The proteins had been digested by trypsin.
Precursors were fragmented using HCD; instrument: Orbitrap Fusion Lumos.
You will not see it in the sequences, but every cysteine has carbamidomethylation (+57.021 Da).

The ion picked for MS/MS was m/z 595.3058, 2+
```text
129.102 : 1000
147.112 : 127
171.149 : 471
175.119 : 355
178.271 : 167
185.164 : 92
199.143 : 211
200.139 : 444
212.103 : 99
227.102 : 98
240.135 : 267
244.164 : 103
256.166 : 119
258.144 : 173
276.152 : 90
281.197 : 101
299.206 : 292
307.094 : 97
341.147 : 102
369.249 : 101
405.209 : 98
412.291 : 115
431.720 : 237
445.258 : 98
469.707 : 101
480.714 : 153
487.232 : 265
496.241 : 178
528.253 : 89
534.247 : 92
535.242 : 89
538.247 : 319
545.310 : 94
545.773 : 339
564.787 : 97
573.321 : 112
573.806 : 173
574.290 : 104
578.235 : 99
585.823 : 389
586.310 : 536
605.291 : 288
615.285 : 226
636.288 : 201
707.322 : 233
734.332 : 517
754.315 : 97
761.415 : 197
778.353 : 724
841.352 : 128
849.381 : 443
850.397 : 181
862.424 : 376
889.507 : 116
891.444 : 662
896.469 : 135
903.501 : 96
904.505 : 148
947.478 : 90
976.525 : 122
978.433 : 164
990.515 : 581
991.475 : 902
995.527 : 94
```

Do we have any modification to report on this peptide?
No reportable modification.

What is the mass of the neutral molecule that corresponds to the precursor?
Result 1188.597 Da; calc: (m/z − 1.00728) × 2.

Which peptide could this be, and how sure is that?
VVEKEAETER (very high)

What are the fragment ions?
175.119 [y1+], 405.209 [y3+], 534.247 [y4+], 605.291 [y5+], 734.332 [y6+], 862.424 [y7+], 431.720 [y7++], 991.475 [y8+], 496.241 [y8++], 545.773 [y9++], 199.143 [b2+], 487.232 [y8-H2O++], 171.149 [a2+], 586.310 [p-H2O++]

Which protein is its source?
Erlin-1 (Erlin1, Q91X78), residues 204 to 213 (shared; other genes: 1).

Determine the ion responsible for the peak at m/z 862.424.
The identity of the m/z 862.424 peak is y7+: the last 7 residues (KEAETER), charge 1+.

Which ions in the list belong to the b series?
b2.

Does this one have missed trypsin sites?
1 missed, following K4.